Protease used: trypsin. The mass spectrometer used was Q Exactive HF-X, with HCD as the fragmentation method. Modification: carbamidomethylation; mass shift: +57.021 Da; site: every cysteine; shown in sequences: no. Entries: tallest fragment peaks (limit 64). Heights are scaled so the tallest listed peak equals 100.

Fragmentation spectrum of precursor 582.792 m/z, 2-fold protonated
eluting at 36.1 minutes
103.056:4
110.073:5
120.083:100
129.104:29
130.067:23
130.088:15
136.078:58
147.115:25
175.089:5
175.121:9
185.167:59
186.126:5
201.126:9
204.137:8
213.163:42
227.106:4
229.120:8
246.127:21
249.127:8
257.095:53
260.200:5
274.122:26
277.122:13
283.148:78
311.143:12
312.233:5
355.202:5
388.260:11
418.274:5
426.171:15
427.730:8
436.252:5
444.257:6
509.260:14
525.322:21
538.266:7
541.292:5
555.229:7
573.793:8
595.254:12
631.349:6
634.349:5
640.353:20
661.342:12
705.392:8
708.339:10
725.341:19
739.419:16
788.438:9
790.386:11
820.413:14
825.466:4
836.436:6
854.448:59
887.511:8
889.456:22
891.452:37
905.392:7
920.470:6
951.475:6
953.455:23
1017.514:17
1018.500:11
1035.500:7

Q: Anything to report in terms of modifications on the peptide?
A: No, nothing to report.

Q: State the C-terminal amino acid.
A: Residue: lysine (K).

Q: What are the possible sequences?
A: FYDVDHGAIK 0.90

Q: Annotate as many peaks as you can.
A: y1 = 147.115, y2 = 260.200, y4 = 388.260, y5 = 525.322, y6 = 640.353, y7 = 739.419, y8 = 854.448, y8++ = 427.730, y9 = 1017.514, y9++ = 509.260, b2 = 311.143, b3 = 426.171, b8 = 905.392, y1-H2O = 129.104, y1-NH3 = 130.088, y8-H2O = 836.436, a2 = 283.148, parent-H2O++ = 573.793, H immonium = 110.073, F immonium = 120.083, Y immonium = 136.078

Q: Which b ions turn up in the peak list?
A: b2, b3 and b8.

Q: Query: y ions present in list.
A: y1, y2, y4, y5, y6, y7, y8 and y9.

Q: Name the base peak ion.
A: The annotation at m/z 120.083 is F immonium, which stands for the immonium ion of phenylalanine.